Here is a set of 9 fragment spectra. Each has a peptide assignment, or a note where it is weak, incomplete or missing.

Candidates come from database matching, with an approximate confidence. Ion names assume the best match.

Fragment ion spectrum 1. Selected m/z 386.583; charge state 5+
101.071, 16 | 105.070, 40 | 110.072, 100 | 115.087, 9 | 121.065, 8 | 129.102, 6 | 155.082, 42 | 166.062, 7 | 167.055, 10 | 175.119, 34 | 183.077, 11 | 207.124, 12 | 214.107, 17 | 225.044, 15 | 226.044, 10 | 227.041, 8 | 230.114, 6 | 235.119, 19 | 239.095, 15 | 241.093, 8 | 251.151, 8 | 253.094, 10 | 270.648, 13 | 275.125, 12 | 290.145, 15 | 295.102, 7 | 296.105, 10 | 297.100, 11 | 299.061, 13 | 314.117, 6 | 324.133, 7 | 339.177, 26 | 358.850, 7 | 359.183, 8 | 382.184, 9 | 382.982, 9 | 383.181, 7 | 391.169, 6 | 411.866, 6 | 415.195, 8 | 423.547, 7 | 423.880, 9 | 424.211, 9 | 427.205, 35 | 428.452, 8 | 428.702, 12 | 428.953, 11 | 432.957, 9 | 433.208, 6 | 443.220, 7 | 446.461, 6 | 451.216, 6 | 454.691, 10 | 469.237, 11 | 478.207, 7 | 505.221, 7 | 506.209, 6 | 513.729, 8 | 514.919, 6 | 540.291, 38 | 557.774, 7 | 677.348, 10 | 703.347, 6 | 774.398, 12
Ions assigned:
* 175.119 = y1
* 290.145 = y2
* 427.205 = y3
* 214.107 = y3^2
* 540.291 = y4
* 270.648 = y4^2
* 677.348 = y5
* 339.177 = y5^2
* 774.398 = y6
* 423.547 = y10^3
* 703.347 = y11^2
* 469.237 = y11^3
* 514.919 = y12^3
* 443.220 = y7-NH3^2
* 557.774 = y9-NH3^2
* 183.077 = b2-H2O
* 454.691 = b8-H2O^2
* 505.221 = b9-H2O^2
* 382.982 = parent-H2O^5
* 383.181 = parent-NH3^5
* 207.124 = internal PH-CO
* 230.114 = internal QT
* 235.119 = internal PH
* 251.151 = internal HL
* 253.094 = internal DH
* 275.125 = internal HH
* 324.133 = internal ADH
* 101.071 = immonium Q
* 110.072 = immonium H
* 423.880 = y10^3+i
* 424.211 = y10^3+2i
Interpretation: EAADHHHQTQPHLHDR
Match confidence: firm
Calculated monoisotopic mass: 1927.8786 Da
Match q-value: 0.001

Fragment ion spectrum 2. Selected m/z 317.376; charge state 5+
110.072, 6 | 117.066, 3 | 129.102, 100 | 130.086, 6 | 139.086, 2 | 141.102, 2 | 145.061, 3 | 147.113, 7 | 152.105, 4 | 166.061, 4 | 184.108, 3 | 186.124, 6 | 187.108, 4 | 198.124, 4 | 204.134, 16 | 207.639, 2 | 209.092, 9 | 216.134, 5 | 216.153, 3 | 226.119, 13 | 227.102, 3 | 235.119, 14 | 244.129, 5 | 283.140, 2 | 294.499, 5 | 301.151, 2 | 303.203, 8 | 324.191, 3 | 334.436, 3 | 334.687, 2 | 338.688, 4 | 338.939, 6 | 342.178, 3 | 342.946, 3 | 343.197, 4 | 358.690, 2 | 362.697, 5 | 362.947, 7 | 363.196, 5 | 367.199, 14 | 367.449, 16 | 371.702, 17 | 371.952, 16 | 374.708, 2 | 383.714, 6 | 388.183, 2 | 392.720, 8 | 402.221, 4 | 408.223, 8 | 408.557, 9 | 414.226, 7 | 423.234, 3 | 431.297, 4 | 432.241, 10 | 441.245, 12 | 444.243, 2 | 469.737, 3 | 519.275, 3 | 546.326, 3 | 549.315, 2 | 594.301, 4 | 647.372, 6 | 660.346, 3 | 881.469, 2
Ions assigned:
* 147.113 = y1
* 204.134 = y2
* 303.203 = y3
* 152.105 = y3^2
* 431.297 = y4
* 216.153 = y4^2
* 546.326 = y5
* 647.372 = y6
* 324.191 = y6^2
* 392.720 = y7^2
* 441.245 = y8^2
* 294.499 = y8^3
* 414.226 = y12^3
* 343.197 = b3
* 244.129 = b5^2
* 519.275 = b10^2
* 129.102 = y1-H2O
* 130.086 = y1-NH3
* 186.124 = y2-H2O
* 207.639 = y4-NH3^2
* 383.714 = y7-H2O^2
* 432.241 = y8-H2O^2
* 187.108 = a2
* 301.151 = internal DKG
* 388.183 = internal DKGS
* 444.243 = internal TDKV
* 110.072 = immonium H
Interpretation: VDKGSSKPHTDKVGK
Match confidence: firm
Calculated monoisotopic mass: 1581.8475 Da
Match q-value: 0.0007

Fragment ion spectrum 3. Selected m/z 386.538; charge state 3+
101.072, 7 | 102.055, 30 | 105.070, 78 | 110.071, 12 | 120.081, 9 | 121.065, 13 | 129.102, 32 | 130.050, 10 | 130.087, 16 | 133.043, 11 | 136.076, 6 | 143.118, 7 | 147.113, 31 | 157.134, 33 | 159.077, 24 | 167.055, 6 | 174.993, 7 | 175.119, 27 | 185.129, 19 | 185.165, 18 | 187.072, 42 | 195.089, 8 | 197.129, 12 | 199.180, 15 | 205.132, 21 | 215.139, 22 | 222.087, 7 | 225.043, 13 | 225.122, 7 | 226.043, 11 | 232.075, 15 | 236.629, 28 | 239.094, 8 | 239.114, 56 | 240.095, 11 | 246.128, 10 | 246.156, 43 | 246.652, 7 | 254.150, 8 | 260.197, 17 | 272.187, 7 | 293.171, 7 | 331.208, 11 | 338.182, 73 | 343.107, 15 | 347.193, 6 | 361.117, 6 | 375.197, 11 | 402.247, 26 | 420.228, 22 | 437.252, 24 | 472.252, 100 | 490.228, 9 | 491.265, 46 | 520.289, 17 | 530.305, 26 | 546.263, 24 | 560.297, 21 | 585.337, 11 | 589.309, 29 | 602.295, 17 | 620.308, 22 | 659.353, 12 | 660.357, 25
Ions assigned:
* 147.113 = y1
* 260.197 = y2
* 420.228 = y3
* 491.265 = y4
* 620.308 = y5
* 239.114 = b2
* 338.182 = b3
* 437.252 = b4
* 129.102 = y1-H2O
* 130.087 = y1-NH3
* 602.295 = y5-H2O
* 520.289 = b5-H2O
* 343.107 = internal EAC(+57.02)-H2O
* 361.117 = internal EAC(+57.02)
* 102.055 = immonium E
* 110.071 = immonium H
* 133.043 = immonium C(cam)
Interpretation: THVVTEAC(+57.02)IK
Match confidence: firm
Calculated monoisotopic mass: 1156.5910 Da
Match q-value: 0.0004

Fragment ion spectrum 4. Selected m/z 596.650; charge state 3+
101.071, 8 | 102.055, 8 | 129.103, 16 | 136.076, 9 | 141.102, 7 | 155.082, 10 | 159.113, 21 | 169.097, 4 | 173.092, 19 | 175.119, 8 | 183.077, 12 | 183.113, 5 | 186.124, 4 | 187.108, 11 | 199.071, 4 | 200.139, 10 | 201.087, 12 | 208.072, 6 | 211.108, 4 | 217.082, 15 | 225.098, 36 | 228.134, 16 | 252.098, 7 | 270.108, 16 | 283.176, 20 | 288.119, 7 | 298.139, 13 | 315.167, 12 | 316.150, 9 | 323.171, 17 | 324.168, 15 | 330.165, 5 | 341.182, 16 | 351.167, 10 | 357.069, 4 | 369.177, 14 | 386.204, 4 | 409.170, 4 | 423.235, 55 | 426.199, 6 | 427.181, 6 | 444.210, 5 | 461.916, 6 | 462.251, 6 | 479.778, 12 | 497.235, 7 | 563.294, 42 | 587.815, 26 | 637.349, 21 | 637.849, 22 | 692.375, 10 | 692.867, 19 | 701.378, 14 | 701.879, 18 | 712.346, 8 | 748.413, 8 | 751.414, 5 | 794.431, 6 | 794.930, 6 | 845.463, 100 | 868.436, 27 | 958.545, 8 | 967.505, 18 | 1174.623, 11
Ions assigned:
* 175.119 = y1
* 563.294 = y5
* 748.413 = y7
* 845.463 = y8
* 423.235 = y8^2
* 958.545 = y9
* 479.778 = y9^2
* 1174.623 = y11
* 587.815 = y11^2
* 637.349 = y12^2
* 701.378 = y13^2
* 794.431 = y15^2
* 201.087 = b2
* 288.119 = b3
* 692.375 = y13-H2O^2
* 692.867 = y13-NH3^2
* 183.077 = b2-H2O
* 270.108 = b3-H2O
* 369.177 = b4-H2O
* 497.235 = b5-H2O
* 102.055 = a1
* 173.092 = a2
* 155.082 = internal PG
* 159.113 = internal SV-CO
* 169.097 = internal SV-H2O
* 186.124 = internal GK
* 187.108 = internal SV
* 199.071 = internal SE-H2O
* 200.139 = internal VQ-CO
* 217.082 = internal SE
* 228.134 = internal VQ
* 283.176 = internal PGK
* 298.139 = internal VSE-H2O
* 315.167 = internal SVQ
* 316.150 = internal VSE
* 330.165 = internal SEI
* 386.204 = internal ASVQ
* 444.210 = internal QVSE
* 101.071 = immonium Q
* 136.076 = immonium Y
* 637.849 = y12^2+i
* 701.879 = y13^2+i
* 794.930 = y15^2+i
Interpretation: EASVQVSEIPGKPGAYR
Match confidence: firm
Calculated monoisotopic mass: 1786.9214 Da
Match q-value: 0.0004

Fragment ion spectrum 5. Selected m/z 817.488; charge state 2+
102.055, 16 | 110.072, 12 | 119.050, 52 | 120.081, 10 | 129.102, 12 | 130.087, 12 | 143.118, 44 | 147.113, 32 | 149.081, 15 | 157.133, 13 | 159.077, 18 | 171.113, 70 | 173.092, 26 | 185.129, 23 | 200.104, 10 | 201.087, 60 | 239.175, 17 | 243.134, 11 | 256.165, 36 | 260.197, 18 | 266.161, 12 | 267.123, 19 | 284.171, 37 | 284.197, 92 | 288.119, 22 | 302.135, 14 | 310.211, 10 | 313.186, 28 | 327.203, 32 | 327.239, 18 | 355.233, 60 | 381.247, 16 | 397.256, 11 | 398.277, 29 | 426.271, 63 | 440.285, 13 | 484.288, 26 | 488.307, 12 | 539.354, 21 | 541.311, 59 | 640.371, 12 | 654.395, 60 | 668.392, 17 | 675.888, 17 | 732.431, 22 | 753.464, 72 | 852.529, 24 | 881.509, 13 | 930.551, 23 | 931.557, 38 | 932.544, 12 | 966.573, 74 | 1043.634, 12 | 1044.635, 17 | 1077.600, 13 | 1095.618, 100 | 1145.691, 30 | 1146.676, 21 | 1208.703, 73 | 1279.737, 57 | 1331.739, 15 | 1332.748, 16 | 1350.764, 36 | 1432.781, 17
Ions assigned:
* 147.113 = y1
* 284.171 = y2
* 397.256 = y3
* 484.288 = y4
* 541.311 = y5
* 654.395 = y6
* 753.464 = y7
* 852.529 = y8
* 966.573 = y9
* 1095.618 = y10
* 1208.703 = y11
* 1279.737 = y12
* 640.371 = y12^2
* 1350.764 = y13
* 675.888 = y13^2
* 732.431 = y14^2
* 171.113 = b2
* 284.197 = b3
* 355.233 = b4
* 426.271 = b5
* 539.354 = b6
* 668.392 = b7
* 881.509 = b9
* 129.102 = y1-H2O
* 130.087 = y1-NH3
* 266.161 = y2-H2O
* 1077.600 = y10-H2O
* 1332.748 = y13-H2O
* 143.118 = a2
* 327.239 = a4
* 398.277 = a5
* 157.133 = internal LA-CO
* 185.129 = internal LA
* 243.134 = internal LE
* 256.165 = internal LAA
* 313.186 = internal NVV
* 102.055 = immonium E
* 110.072 = immonium H
Interpretation: AVLAALENVVLGSIHK
Match confidence: firm
Calculated monoisotopic mass: 1632.9563 Da
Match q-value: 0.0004

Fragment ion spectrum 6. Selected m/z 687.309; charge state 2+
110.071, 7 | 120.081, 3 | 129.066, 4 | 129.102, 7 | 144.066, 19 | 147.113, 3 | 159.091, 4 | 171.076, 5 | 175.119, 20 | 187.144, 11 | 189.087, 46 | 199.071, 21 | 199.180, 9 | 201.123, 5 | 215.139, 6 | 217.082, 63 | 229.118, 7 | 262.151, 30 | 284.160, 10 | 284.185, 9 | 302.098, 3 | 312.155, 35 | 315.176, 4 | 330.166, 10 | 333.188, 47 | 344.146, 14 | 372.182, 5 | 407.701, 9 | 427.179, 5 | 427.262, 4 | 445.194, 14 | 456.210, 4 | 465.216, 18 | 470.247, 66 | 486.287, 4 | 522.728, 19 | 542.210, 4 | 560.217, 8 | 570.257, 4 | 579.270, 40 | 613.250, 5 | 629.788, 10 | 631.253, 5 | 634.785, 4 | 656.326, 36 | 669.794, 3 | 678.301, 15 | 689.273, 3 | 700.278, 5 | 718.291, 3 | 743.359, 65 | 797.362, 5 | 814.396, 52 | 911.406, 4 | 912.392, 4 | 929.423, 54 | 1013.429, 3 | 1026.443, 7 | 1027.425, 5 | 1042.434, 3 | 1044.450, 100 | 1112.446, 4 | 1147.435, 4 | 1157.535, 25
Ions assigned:
* 175.119 = y1
* 262.151 = y2
* 333.188 = y3
* 470.247 = y4
* 656.326 = y5
* 743.359 = y6
* 372.182 = y6^2
* 814.396 = y7
* 407.701 = y7^2
* 929.423 = y8
* 465.216 = y8^2
* 1044.450 = y9
* 522.728 = y9^2
* 1157.535 = y10
* 579.270 = y10^2
* 629.788 = y11^2
* 217.082 = b2
* 330.166 = b3
* 445.194 = b4
* 560.217 = b5
* 631.253 = b6
* 718.291 = b7
* 315.176 = y3-H2O
* 797.362 = y7-NH3
* 911.406 = y8-H2O
* 912.392 = y8-NH3
* 456.210 = y8-H2O^2
* 1026.443 = y9-H2O
* 1027.425 = y9-NH3
* 199.071 = b2-H2O
* 312.155 = b3-H2O
* 427.179 = b4-H2O
* 542.210 = b5-H2O
* 613.250 = b6-H2O
* 700.278 = b7-H2O
* 189.087 = a2
* 678.301 = parent-H2O^2
* 187.144 = internal TL-CO
* 201.123 = internal LD-CO
* 215.139 = internal TL
* 229.118 = internal LD
* 302.098 = internal DDA
* 344.146 = internal LDD
* 110.071 = immonium H
* 159.091 = immonium W
Interpretation: DTLDDASWHASR
Match confidence: firm
Calculated monoisotopic mass: 1372.6008 Da
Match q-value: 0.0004

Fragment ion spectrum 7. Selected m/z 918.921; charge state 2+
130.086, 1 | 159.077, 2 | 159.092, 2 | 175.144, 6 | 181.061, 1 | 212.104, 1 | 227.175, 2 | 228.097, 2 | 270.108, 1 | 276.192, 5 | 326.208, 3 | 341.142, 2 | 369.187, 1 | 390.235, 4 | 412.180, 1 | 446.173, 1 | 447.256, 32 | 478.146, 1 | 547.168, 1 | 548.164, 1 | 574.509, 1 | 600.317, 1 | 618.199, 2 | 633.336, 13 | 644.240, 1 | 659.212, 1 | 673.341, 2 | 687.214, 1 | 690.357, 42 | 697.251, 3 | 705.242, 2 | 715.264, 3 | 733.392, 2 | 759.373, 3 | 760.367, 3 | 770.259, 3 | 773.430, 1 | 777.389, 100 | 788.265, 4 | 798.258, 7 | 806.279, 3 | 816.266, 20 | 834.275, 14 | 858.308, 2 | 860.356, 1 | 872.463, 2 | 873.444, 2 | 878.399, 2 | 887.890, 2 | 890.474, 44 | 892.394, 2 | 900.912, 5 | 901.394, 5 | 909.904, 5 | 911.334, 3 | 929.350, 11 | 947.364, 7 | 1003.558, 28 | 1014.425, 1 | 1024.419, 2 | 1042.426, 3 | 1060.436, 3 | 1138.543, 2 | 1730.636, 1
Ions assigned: no ion series assigned
Interpretation: no reliable match

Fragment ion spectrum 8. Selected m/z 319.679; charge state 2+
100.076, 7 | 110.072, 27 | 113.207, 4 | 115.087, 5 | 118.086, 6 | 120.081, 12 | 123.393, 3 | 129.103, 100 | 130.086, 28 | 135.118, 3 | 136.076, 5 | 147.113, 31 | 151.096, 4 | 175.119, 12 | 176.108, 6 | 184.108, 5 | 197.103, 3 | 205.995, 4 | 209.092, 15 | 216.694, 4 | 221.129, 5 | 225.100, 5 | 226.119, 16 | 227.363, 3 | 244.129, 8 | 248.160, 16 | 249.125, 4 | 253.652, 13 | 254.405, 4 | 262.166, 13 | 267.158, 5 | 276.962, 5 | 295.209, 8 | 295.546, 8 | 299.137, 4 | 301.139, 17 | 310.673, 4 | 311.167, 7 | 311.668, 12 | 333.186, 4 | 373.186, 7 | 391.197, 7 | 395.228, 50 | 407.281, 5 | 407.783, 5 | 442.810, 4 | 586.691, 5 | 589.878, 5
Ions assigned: no ion series assigned
Interpretation: no confident match

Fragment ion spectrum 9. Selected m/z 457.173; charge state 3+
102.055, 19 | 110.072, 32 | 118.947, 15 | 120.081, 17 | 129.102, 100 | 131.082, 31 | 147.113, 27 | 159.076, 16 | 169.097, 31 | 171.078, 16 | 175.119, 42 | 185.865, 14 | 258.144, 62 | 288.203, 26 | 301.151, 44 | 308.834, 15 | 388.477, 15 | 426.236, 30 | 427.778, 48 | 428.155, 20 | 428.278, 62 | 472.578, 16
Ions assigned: no ion series assigned
Interpretation: no confident match

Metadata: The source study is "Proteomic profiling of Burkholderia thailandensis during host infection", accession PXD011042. The study's record names Homo sapiens and Burkholderia thailandensis. The peptides result from digestion with trypsin. Spectra from Q Exactive.